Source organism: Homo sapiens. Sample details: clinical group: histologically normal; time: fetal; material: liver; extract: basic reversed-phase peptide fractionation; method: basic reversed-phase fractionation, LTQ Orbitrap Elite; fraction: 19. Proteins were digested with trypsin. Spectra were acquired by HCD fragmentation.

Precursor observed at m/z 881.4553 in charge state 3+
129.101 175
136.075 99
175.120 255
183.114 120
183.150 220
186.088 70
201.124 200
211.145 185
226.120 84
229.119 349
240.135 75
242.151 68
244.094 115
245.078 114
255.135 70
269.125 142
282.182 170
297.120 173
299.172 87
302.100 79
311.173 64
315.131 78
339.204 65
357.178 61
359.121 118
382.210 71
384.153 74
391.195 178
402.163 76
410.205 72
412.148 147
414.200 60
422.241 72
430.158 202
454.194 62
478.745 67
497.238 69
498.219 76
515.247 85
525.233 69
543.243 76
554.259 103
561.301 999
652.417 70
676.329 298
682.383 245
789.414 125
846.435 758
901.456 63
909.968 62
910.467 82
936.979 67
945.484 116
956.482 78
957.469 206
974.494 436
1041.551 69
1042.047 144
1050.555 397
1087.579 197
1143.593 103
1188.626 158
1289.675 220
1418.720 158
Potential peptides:
1. LDQGGAPLAGTNKETTIQGLDGLSER at M+1, good, 90%
Mods: none; Cleavages seen: 17 of 25; Protein: Fructose-bisphosphate aldolase B (ALDOB, P05062); Observed mass: 2641.344 Da (M+1 peak); Residues the ladder does not order: L1-D2, G5-A6, P7-L8, G10-K13, G22-L23, S24-E25
Peak labels:
y1+	175.12
int. PL-CO	183.15
int. QG	186.09
a2+	201.12
int. PL	211.15
int. GAP	226.12
b2+	229.12
int. IQ	242.15
int. DQ	244.09
int. APL	282.18
int. IQG	299.17
int. GAPL	339.20
b3+	357.18
y3+	391.20
b4+	414.20
b5-NH3+	454.19
y9-H2O++	478.75
b6-NH3+	525.23
y5+	561.30
y6+	676.33
y7+	789.41
y8+	846.44
y17-NH3++	901.46
y17++	909.97
y17++ isotope	910.47
y18-NH3++	936.98
y18++	945.48
y9-H2O+	956.48
y9-NH3+	957.47
y9+	974.49
y20-H2O++	1041.55
y20-NH3++	1042.05
y20++	1050.56
y10+	1087.58
y11+	1188.63
y12+	1289.68
y13+	1418.72